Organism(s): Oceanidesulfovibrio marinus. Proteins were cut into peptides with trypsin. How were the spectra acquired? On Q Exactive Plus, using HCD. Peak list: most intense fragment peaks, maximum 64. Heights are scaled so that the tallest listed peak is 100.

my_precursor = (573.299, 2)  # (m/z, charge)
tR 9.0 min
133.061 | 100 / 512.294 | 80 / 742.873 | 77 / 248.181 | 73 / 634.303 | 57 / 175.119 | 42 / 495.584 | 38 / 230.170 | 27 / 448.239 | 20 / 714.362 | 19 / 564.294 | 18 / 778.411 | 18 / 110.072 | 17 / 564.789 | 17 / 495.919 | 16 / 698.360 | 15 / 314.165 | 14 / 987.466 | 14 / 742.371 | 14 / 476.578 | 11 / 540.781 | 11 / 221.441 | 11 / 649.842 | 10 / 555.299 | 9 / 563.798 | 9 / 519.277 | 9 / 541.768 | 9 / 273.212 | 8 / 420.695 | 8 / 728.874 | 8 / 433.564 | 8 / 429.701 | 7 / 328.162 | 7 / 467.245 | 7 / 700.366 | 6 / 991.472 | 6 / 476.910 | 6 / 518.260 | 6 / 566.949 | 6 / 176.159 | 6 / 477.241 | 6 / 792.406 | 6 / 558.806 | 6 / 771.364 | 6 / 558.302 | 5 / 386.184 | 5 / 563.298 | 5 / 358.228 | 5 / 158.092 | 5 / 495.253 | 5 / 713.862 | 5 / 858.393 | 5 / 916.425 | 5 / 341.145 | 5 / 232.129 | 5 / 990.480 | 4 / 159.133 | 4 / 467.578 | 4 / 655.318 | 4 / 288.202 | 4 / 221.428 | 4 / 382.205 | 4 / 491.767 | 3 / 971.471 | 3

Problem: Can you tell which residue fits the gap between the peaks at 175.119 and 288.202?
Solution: Measured gap 113.083 versus residue mass 113.084: a match to leucine or isoleucine (L/I).

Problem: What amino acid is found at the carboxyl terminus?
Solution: Arginine [R].

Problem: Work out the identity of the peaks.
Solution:
| m/z | ion |
|---|---|
| 512.294 | y4 |
| 634.303 | b3 |
| 175.119 | y1 |
| 230.170 | cleaved tag |
| 448.239 | b1 |
| 564.294 | parent-H2O^2+ |
| 110.072 | imm(H) |
| 564.789 | parent-NH3^2+ |
| 698.360 | y6 |
| 314.165 | y5^2+ |
| 519.277 | b2 |
| 420.695 | b5-H2O^2+ |
| 429.701 | b5^2+ |
| 477.241 | b6-H2O^2+ |
| 771.364 | b4 |
| 386.184 | b4^2+ |
| 158.092 | y1-NH3 |
| 858.393 | b5 |
| 288.202 | y2 |
| 971.471 | b6 |

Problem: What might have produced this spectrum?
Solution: [TMT6plex]-W[Dioxidation]ADHSLR (90%)